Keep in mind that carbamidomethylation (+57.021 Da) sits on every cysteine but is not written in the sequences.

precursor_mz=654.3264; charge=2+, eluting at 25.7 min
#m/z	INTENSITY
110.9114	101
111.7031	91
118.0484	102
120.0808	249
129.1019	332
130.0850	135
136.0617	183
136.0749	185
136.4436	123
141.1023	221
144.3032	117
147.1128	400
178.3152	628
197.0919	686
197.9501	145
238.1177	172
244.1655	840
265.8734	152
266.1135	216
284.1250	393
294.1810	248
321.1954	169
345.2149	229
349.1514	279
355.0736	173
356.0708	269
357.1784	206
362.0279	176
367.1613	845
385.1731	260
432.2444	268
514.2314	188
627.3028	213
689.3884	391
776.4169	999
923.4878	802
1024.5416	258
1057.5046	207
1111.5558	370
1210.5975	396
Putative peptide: PEGTSTPTKDFK
Match confidence: 75%
Measured neutral mass: 1306.638 Da
What each peak is:
147.1128: y1
294.1810: y2
923.4878: y8
1024.5416: y9
1210.5975: y11
284.1250: b3
385.1731: b4
129.1019: y1-H2O
130.0850: y1-NH3
266.1135: b3-H2O
367.1613: b4-H2O
357.1784: a4
120.0808: imm. F

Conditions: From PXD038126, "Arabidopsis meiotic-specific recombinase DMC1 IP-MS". Taxon: Arabidopsis thaliana. The study searched for regulators of the meiotic recombinase DMC1 stability in Arabidopsis by anti-FLAG immunoprecipitation-mass spectrometry of DMC1-FLAG transgenic plants, with empty-vector (FLAG) plants used to remove background interactors. Candidate interactors were analysed for GO enrichment and DMC1 ubiquitination sites were mapped. Recorded for this sample: treatment: anti-FLAG immunoprecipitation. The digestion used trypsin. Acquisition details: instrument Orbitrap Fusion Lumos, fragmentation HCD.